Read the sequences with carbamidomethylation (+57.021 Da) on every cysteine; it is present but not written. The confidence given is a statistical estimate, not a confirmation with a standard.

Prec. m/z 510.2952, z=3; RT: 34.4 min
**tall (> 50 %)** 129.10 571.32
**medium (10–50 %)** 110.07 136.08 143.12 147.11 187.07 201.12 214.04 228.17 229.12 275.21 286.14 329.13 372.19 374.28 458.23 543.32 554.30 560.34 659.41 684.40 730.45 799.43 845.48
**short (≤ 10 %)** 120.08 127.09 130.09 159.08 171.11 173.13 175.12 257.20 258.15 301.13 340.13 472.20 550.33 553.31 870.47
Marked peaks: 147.11 -> y1, 275.21 -> y2, 374.28 -> y3, 560.34 -> y5, 659.41 -> y6, 730.45 -> y7, 845.48 -> y8, 458.23 -> b5, 571.32 -> b6, 684.40 -> b7, 799.43 -> b8, 870.47 -> b9, 129.10 -> y1-H2O, 130.09 -> y1-NH3, 257.20 -> y2-H2O, 553.31 -> b6-H2O, 554.30 -> b6-NH3, 543.32 -> a6, 143.12 -> internal GL-CO, 159.08 -> internal DA-CO, 171.11 -> internal GL, 187.07 -> internal DA, 201.12 -> internal ID-CO, 228.17 -> internal VK, 229.12 -> internal ID, 258.15 -> internal SGL, 286.14 -> internal DAV, 372.19 -> internal NSGL
Assignment: KANSGLIDAVGEVKK
Match confidence: near certain
Close rivals: n/a
Mods: none; Theoretical neutral mass: 1527.8621 Da; Precursor error: +1.1 ppm; Explained intensity: 84%; Cleavages seen: 9 of 14; From protein: Vinculin (DPMN_012852, A0A9D4N7T8); Protein positions: 693-707; Neutral mass: 1527.864 Da; Order taken from the database: K1-G5, G11-E12

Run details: The sample was sourced from Dreissena polymorpha. Proteolysis: trypsin. The experiment used Q Exactive HF as its mass spectrometer.